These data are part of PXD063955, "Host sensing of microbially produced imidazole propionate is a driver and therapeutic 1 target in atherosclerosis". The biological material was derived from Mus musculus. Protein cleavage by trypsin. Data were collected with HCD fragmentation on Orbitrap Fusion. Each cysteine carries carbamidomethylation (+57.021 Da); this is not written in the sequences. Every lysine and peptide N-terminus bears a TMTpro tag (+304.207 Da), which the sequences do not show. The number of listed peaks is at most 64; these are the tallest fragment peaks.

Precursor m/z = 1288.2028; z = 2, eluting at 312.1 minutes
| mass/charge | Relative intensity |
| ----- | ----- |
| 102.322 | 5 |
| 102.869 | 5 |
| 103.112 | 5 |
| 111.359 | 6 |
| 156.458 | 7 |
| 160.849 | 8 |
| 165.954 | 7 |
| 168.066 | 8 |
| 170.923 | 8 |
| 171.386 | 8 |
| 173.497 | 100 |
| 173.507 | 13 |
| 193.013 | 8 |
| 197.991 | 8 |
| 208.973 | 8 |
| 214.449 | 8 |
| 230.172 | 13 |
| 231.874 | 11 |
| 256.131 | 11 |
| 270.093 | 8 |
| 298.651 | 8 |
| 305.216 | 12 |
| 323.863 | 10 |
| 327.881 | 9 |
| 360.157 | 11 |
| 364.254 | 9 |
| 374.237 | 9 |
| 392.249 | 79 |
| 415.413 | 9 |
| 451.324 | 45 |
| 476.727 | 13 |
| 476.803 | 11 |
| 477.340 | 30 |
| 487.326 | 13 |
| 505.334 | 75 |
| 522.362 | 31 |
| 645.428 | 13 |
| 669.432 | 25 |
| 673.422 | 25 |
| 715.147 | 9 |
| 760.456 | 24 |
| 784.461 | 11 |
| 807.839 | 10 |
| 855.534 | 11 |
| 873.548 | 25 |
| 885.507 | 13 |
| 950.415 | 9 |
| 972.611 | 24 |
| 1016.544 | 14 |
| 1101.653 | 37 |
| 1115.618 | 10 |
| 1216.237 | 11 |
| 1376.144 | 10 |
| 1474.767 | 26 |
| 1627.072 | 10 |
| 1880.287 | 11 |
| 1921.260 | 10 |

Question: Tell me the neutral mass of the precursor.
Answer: Subtract 1.00728 from the m/z and multiply the result by 2: 2574.391 Da.

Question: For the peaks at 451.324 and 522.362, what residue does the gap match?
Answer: The gap amounts to 71.038; the matching residue is alanine (A) at residue mass 71.037.

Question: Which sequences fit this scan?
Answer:
1. SLPASLVEPDFVMTDFAK - 0.99

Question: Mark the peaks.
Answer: 392.249 = b1+, 505.334 = b2+, 451.324 = y1+, 1101.653 = b8+, 522.362 = y2+, 477.340 = a2+, 1474.767 = y10+, 873.548 = b6+, 673.422 = b4+, 669.432 = y3+, 760.456 = b5+, 972.611 = b7+, 1016.544 = y6+, 487.326 = b2-H2O+, 885.507 = y5+, 645.428 = a4+, 305.216 = tag ion, 256.131 = PAS internal, 784.461 = y4+, 855.534 = b6-H2O+, 360.157 = PDF internal, 1115.618 = y7+, 364.254 = a1+

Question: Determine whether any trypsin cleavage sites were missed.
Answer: No missed sites.